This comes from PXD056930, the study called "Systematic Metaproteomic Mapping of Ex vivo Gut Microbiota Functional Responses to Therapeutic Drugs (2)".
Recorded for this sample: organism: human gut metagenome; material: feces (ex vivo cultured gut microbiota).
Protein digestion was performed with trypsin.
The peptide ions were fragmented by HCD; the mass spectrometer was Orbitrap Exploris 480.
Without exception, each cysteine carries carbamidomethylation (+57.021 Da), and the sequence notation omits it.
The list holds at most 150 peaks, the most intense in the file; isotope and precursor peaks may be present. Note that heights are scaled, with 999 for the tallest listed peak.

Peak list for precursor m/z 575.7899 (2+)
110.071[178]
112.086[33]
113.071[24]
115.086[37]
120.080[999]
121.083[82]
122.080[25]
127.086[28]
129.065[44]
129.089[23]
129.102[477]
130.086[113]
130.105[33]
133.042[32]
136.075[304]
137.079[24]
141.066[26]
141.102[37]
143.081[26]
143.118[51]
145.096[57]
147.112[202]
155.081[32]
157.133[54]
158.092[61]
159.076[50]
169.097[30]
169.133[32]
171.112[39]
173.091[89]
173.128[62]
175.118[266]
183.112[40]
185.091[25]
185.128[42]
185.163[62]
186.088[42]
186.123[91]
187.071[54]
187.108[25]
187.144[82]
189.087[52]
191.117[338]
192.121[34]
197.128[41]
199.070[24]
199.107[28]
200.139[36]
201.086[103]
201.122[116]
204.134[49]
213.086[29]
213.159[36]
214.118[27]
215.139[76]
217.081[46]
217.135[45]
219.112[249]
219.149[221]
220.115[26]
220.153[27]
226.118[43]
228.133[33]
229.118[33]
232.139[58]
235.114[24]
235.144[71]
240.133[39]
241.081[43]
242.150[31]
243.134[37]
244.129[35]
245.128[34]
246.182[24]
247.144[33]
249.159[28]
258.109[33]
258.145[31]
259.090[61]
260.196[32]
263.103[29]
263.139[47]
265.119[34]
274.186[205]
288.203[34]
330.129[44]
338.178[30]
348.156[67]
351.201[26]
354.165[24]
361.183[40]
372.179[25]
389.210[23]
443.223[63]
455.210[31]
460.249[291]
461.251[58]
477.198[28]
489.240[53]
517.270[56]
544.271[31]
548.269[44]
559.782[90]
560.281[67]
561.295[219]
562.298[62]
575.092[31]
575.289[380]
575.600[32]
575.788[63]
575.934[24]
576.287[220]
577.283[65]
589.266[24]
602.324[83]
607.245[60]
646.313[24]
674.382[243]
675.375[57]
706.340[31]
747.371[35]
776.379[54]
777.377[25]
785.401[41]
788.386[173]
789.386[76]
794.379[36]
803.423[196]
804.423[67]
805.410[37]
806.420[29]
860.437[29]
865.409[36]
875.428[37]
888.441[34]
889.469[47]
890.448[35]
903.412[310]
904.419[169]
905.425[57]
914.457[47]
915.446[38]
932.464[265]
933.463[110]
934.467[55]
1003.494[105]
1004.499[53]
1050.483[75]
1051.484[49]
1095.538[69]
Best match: FAEELTPTSR (prob. 0.99)
Chemical formula: C50H79N13O18
Calculated mass: 1149.5666 Da
Precursor mass error: -1.2 ppm
Intensity explained: 43%
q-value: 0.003
Precursor neutral mass: 1149.565 Da
Termini: one end was not made by the enzyme
Peaks accounted for:
mz,ion
120.080,immonium F
191.117,a2
460.249,y4
175.118,y1
932.464,y8
219.112,b2
674.382,y6
561.295,y5
803.423,y7
788.386,b7
933.463,y8 M+1
1003.494,y9
201.086,internal AE
173.091,internal AE-CO
187.144,internal LT-CO
121.083,immonium F M+1
215.139,internal LT
789.386,b7 M+1
804.423,y7 M+1
348.156,b3
575.788,precursor++
443.223,y4-NH3
562.298,y5 M+1
259.090,internal EE
158.092,y1-NH3
461.251,y4 M+1
934.467,y8 M+2
1004.499,y9 M+1
189.087,internal TS
914.457,y8-H2O
330.129,internal AEE
241.081,internal EE-H2O
197.128,internal LT-H2O
171.112,internal TP-CO
915.446,y8-NH3
243.134,internal EL
192.121,a2 M+1
112.086,immonium R-NH3
544.271,y5-NH3
199.107,internal TP
477.198,b4
220.115,b2 M+1